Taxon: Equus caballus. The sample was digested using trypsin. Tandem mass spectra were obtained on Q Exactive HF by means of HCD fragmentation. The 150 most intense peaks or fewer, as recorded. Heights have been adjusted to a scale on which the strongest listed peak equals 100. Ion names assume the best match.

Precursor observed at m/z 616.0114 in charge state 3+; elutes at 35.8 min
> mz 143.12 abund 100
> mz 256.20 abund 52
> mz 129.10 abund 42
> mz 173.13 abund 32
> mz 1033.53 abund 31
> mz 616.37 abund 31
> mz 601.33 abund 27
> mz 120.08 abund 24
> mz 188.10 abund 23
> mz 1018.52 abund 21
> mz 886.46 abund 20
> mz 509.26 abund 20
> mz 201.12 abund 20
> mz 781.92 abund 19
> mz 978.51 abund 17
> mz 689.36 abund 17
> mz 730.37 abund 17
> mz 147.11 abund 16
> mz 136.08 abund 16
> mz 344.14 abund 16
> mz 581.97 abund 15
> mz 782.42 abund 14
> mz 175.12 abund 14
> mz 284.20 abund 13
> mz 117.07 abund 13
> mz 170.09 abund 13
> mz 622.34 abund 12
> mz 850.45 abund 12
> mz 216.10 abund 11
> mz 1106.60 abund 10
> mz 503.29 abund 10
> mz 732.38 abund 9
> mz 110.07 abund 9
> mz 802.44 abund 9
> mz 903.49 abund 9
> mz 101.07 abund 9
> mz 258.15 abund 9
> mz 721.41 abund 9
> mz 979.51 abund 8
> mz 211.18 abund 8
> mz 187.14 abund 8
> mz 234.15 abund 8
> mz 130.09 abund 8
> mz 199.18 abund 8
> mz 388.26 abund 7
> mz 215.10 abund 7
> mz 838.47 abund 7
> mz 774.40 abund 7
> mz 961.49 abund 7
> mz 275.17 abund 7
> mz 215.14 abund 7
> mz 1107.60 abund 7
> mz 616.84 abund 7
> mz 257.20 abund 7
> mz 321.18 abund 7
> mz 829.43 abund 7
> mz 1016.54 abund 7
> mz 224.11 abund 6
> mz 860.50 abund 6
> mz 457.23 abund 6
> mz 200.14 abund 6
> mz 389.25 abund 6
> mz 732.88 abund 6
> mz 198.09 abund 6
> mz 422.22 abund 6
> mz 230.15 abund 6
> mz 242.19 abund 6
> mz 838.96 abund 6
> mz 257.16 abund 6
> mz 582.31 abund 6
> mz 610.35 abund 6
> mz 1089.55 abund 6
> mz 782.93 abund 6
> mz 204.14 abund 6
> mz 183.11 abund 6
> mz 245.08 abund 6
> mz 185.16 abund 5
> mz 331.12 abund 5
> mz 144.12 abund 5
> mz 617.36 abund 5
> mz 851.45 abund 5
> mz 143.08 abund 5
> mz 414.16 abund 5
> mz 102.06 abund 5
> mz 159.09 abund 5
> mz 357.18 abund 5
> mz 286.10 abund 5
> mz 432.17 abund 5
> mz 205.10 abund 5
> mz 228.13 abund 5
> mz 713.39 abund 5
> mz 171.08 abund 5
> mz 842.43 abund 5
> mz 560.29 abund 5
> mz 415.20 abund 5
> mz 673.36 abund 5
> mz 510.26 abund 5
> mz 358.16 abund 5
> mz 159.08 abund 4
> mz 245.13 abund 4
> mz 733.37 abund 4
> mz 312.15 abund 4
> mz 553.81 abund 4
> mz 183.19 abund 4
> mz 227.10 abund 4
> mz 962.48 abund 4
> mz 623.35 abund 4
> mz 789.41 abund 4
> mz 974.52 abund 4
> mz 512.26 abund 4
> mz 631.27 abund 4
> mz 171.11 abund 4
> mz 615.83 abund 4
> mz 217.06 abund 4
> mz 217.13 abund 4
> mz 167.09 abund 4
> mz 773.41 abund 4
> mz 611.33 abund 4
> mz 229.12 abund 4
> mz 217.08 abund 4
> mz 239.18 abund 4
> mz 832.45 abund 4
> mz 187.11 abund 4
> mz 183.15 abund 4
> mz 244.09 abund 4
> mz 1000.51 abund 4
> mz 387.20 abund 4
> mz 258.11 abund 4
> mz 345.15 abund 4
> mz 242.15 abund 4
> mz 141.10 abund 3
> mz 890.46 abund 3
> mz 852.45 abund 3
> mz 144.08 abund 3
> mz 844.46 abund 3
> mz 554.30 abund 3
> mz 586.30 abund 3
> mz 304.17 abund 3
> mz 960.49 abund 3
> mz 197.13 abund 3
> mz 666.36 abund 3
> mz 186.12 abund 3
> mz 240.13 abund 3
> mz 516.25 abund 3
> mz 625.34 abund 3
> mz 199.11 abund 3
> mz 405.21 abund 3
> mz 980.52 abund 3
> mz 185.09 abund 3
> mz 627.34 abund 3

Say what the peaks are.
101.07 is Imm-Q, 102.06 is Imm-E, 129.10 is y1-H2O, 130.09 is y1-NH3, 143.12 is a1, 144.12 is a1 iso1, 147.11 is y1, 171.11 is b1, 234.15 is y2, 256.20 is a2, 257.20 is a2 iso1, 284.20 is b2, 321.18 is y3, 344.14 is VDE internal, 345.15 is VDE internal iso1, 357.18 is QEV internal, 358.16 is DEL internal, 422.22 is y4, 457.23 is IVDE internal, 509.26 is y5, 510.26 is y5 iso1, 553.81 is y10^2+, 610.35 is y11^2+, 622.34 is y6, 623.35 is y6 iso1, 627.34 is b5, 666.36 is y12-NH3^2+, 721.41 is y7, 732.38 is y13^2+, 732.88 is y13^2+ iso1, 733.37 is y13^2+ iso2, 773.41 is y14-NH3^2+, 781.92 is y14^2+, 782.42 is y14^2+ iso1, 832.45 is y8-H2O, 838.47 is y15^2+, 850.45 is y8, 851.45 is y8 iso1, 960.49 is y9-H2O, 961.49 is y9-NH3, 978.51 is y9, 979.51 is y9 iso1, 980.52 is y9 iso2, 1106.60 is y10, 1107.60 is y10 iso1

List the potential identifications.
[Carbamidomethyl]-IIVDELKQEVISTSSK, probability 85%

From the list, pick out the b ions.
b1, b2 and b5.